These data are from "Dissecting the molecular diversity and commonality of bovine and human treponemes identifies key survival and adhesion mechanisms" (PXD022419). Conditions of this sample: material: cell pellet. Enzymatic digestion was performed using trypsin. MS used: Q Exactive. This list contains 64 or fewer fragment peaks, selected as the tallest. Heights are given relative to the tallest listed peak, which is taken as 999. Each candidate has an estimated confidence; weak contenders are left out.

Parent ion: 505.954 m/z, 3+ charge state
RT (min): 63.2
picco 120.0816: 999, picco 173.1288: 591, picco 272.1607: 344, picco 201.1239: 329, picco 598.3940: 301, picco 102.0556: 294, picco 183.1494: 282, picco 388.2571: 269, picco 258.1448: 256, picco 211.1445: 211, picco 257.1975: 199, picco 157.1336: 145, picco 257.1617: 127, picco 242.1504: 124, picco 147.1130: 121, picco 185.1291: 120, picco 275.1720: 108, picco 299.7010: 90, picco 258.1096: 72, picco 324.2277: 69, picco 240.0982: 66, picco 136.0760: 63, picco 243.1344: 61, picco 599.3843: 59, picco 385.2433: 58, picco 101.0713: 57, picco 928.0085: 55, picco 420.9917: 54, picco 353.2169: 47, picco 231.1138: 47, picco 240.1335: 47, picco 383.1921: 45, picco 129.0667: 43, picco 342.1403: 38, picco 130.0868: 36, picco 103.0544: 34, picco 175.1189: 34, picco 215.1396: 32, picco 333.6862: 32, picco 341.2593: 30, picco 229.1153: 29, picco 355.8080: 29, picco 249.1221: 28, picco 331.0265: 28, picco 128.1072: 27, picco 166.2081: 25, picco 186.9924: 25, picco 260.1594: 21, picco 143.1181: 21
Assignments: y1 +K (147.1130); y2 +Q (275.1720); y3 +L (388.2571); y5 +PI (598.3940); y5²⁺ (299.7010); b2 +SL (201.1239); b3 +A (272.1607); b4 +L (385.2433); y1-NH3 (130.0868); y2-H2O (257.1617); y2-NH3 (258.1448); a2 (173.1288); internal LA-CO (157.1336); internal PI-CO (183.1494); internal LA (185.1291); internal PI (211.1445); internal LE-CO (215.1396); internal EQ-H2O (240.0982); internal LQ (242.1504); internal LE (243.1344); internal EQ (258.1096); internal PIL (324.2277); imm(Q) (101.0713); imm(E) (102.0556); imm(F) (120.0816)
Candidate sequences:
  SLALEQFEPILQK - very high, 99%
PTMs: none | Monoisotopic mass: 1514.8344 Da | Intensity explained: 83% | Bonds covered: 7 of 12 | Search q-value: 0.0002 | From protein: UDP-N-acetylmuramoyl-tripeptide--D-alanyl-D-alanine ligase (murF, A0AA87NJY1) | Measured neutral mass: 1514.840 Da | Residues whose order the peaks leave open: S1-L2, E5-E8, P9-I10